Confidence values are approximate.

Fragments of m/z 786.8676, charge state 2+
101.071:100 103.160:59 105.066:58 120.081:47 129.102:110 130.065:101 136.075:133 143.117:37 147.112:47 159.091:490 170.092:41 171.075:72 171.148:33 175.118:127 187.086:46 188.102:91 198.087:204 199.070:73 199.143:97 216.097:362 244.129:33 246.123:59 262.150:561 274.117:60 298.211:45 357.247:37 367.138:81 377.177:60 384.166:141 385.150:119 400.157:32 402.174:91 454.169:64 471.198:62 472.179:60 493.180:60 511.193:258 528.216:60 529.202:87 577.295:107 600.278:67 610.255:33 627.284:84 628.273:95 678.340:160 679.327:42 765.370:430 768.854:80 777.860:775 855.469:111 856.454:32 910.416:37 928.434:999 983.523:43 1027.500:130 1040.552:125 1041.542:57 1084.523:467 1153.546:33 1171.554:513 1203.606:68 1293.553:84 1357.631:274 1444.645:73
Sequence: QSWSGVYSTSLDSR (prob. 0.99)
Modifications: none; Elemental formula: C67H101N19O25; Calculated monoisotopic mass: 1571.7216 Da; Mass error: -0.6 ppm; Matched intensity: 77%; Cleavages seen: 11 of 13; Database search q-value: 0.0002
Peak identities: a(1)+ at 101.071, immonium Y at 136.075, immonium W at 159.091, y(1)+ at 175.118, a(2)+ at 188.102, b(2)-H2O+ at 198.087, b(2)-NH3+ at 199.070, b(2)+ at 216.097, internal SGV at 244.129, internal SW-CO at 246.123, y(2)+ at 262.150, internal SW at 274.117, y(3)+ at 377.177, b(3)-H2O+ at 384.166, b(3)-NH3+ at 385.150, b(3)+ at 402.174, b(4)-H2O+ at 471.198, b(4)-NH3+ at 472.179, b(5)-H2O+ at 528.216, b(5)-NH3+ at 529.202, y(5)+ at 577.295, b(6)-H2O+ at 627.284, b(6)-NH3+ at 628.273, y(6)+ at 678.340, y(12)++ at 679.327, y(7)+ at 765.370, precursor-H2O++ at 777.860, y(8)-H2O+ at 910.416, y(8)+ at 928.434, y(9)+ at 1027.500, y(10)+ at 1084.523, y(11)-H2O+ at 1153.546, y(11)+ at 1171.554, y(12)+ at 1357.631

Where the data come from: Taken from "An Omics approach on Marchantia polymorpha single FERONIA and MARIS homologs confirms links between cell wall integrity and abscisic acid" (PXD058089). The sample derives from Marchantia polymorpha. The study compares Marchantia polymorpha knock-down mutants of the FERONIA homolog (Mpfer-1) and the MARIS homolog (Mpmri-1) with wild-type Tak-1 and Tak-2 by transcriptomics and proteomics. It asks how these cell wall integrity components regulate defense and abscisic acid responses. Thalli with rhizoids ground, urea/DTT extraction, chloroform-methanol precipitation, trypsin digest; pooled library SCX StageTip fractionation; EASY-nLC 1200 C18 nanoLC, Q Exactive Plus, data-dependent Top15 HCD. Sample details: run type: fraction series; material: thallus with rhizoids; pooled conditions: Tak-1, Tak-2, Mpfer-1, Mpmri-1; extract: strong cation exchange fractionation; fraction: SCX fraction 6. Cleavage enzyme: trypsin. MS2 spectra: HCD, acquired on Q Exactive Plus.